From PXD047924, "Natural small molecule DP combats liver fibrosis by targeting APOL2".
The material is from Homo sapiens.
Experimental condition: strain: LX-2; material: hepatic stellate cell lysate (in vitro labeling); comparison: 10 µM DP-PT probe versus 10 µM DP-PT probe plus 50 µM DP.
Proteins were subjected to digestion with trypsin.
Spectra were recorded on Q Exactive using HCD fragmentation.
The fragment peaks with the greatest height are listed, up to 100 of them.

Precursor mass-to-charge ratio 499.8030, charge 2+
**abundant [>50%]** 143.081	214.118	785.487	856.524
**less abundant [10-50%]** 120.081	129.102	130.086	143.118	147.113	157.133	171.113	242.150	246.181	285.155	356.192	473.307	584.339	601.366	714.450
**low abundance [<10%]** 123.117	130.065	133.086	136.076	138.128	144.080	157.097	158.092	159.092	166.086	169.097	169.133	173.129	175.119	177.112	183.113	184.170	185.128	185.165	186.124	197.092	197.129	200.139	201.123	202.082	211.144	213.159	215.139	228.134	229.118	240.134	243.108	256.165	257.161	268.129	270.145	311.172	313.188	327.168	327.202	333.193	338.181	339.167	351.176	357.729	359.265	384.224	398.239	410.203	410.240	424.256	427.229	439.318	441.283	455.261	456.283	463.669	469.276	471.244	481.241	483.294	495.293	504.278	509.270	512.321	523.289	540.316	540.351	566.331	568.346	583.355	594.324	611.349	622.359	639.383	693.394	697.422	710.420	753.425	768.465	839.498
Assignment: [Carbamyl]-VAALQNLVK (0.80); else something unlisted (0.20)
Peak annotations: 129.102 y1-H2O; 130.086 y1-NH3; 143.081 b1; 147.113 y1; 157.133 internal-AL-CO; 185.128 internal-AL; 185.165 internal-LV-CO; 186.124 a2; 200.139 internal-NL-CO; 213.159 internal-LV; 214.118 b2; 228.134 internal-NL; 242.150 internal-LQ; 243.108 internal-QN; 246.181 y2; 256.165 internal-AAL; 257.161 a3; 285.155 b3; 313.188 internal-ALQ; 327.202 internal-NLV; 356.192 internal-LQN; 357.729 y6++; 359.265 y3; 384.224 internal-AALQ; 398.239 b4; 427.229 internal-ALQN; 455.261 internal-QNLV; 456.283 y4-NH3; 469.276 internal-LQNL; 473.307 y4; 509.270 b5-NH3; 584.339 y5-NH3; 601.366 y5; 697.422 y6-NH3; 714.450 y6; 753.425 b7; 768.465 y7-NH3; 785.487 y7; 839.498 y8-NH3; 856.524 y8